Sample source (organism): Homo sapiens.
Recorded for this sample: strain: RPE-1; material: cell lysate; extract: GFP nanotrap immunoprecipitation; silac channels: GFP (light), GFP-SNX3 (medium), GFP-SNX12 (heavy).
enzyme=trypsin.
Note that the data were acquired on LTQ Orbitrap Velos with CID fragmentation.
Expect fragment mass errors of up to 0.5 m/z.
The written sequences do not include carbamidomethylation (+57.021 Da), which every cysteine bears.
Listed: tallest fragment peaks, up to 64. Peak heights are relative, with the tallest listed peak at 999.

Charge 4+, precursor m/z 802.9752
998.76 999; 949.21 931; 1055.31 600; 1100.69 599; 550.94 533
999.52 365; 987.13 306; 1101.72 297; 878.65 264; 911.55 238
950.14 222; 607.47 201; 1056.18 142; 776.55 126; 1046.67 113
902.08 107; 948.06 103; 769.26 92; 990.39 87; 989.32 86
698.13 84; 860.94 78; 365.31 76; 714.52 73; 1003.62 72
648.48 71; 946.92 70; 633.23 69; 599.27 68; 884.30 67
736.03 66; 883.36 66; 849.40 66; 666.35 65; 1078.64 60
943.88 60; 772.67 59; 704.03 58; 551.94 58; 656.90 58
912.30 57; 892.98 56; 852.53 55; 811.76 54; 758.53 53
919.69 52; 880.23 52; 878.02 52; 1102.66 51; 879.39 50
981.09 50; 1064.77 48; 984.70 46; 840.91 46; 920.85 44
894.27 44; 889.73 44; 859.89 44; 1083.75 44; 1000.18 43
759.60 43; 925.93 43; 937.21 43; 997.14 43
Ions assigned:
m/z 365.31: y3 +LPK(+8.01)
m/z 648.48: y6 +AVL
m/z 776.55: y7 +Q
m/z 889.73: y8 +I
m/z 1003.62: y9 +N
m/z 1100.69: y10 +P
m/z 550.94: y10^2
m/z 607.47: y11^2 +L
m/z 949.21: b18^2
m/z 998.76: b19^2 +V
m/z 1055.31: b20^2 +L
m/z 758.53: y7-H2O
m/z 902.08: y26-H2O^3
m/z 1101.72: y10 iso1
Top candidate: NDEELNK(+8.01)LLGK(+8.01)VTIAQGGVLPNIQAVLLPK(+8.01), 90%
Bonds covered: 8 of 29; Neutral mass: 3207.872 Da; Order taken from the database: N1-G18, A25-L27, L28-K30